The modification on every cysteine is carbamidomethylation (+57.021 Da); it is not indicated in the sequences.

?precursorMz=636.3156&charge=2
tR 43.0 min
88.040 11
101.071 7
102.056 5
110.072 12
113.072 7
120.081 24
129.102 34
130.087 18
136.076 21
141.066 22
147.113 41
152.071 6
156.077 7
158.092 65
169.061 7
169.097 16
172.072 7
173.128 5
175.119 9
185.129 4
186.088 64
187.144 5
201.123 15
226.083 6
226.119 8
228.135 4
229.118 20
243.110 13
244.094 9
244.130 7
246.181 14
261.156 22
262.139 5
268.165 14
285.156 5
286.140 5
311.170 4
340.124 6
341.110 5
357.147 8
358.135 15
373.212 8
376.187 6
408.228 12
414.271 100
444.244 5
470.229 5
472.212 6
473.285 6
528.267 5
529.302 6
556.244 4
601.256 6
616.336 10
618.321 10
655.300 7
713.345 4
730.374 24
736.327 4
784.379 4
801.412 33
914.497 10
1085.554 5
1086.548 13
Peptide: NAGN[+0.9840]LANSDPAVK, very strong, 98%
Chemical formula: C52H86N16O21 | Calculated monoisotopic mass: 1270.6153 Da | Error: +1.0 ppm | Source protein: ATP synthase-coupling factor 6, mitochondrial (atp-4, O16517) | Species: Caenorhabditis elegans | Neutral mass: 1270.617 Da | Order not fixed by the main ion series: N1-A2, P10-A11
What each peak is: 88.040 imm. D; 129.102 y(1)-H2O; 130.087 y(1)-NH3; 147.113 y(1); 158.092 a(2); 169.061 b(2)-NH3; 169.097 internal PA; 185.129 internal LA; 186.088 b(2); 201.123 internal N[+0.9840]L-CO; 226.083 b(3)-NH3; 229.118 internal N[+0.9840]L; 243.110 b(3); 244.094 internal AGN[+0.9840]; 246.181 y(2); 268.165 internal PAV; 286.140 internal GN[+0.9840]L; 340.124 b(4)-H2O; 341.110 b(4)-NH3; 358.135 b(4); 414.271 y(4); 529.302 y(5); 616.336 y(6); 713.345 y(7)-NH3; 730.374 y(7); 784.379 y(8)-NH3; 801.412 y(8); 914.497 y(9); 1086.548 y(11)

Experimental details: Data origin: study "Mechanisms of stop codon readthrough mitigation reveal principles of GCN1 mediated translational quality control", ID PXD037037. Species listed for the study: Caenorhabditis elegans and Homo sapiens. Protease: trypsin. Which instrument and fragmentation? Q Exactive HF and HCD.